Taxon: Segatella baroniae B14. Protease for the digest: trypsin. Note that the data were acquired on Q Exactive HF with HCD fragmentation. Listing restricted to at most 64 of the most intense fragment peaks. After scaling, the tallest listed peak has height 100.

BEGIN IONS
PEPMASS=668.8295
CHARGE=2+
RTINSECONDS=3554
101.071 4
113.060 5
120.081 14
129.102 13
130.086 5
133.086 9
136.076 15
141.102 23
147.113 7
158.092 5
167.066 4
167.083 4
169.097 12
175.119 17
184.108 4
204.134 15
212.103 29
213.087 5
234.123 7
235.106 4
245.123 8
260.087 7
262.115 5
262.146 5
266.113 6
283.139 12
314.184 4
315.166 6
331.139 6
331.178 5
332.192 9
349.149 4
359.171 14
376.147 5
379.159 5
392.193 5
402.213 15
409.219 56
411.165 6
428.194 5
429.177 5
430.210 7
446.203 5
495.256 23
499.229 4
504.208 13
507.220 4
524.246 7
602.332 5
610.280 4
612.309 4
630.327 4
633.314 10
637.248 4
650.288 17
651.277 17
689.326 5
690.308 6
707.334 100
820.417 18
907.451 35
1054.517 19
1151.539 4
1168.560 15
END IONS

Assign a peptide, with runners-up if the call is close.
APNFSLPDYQGK - 0.99

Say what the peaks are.
y6 at 707.334; y8 at 907.451; PN internal at 212.103; y4 at 495.256; a2 at 141.102; y9 at 1054.517; y7 at 820.417; imm(Y) at 136.076; a4 at 402.213; y10 at 1168.560; y2 at 204.134; PNF internal at 359.171; imm(F) at 120.081; PDYQ internal at 504.208; y1-H2O at 129.102; b3 at 283.139; b2 at 169.097; y11 2+ at 633.314; y3 at 332.192; y1 at 147.113; b4 at 430.210; y3-NH3 at 315.166; y6-NH3 at 690.308; NFS-H2O internal at 331.139; b3-NH3 at 266.113; PNFS internal at 446.203; PD internal at 213.087; y6-H2O at 689.326; y1-NH3 at 130.086; a6 at 602.332; PDY internal at 376.147; PN-CO internal at 184.108; y3-H2O at 314.184; b5-H2O at 499.229; FS internal at 235.106; NFS internal at 349.149; y5 at 610.280; b6 at 630.327; b6-H2O at 612.309; y10-NH3 at 1151.539; imm(Q) at 101.071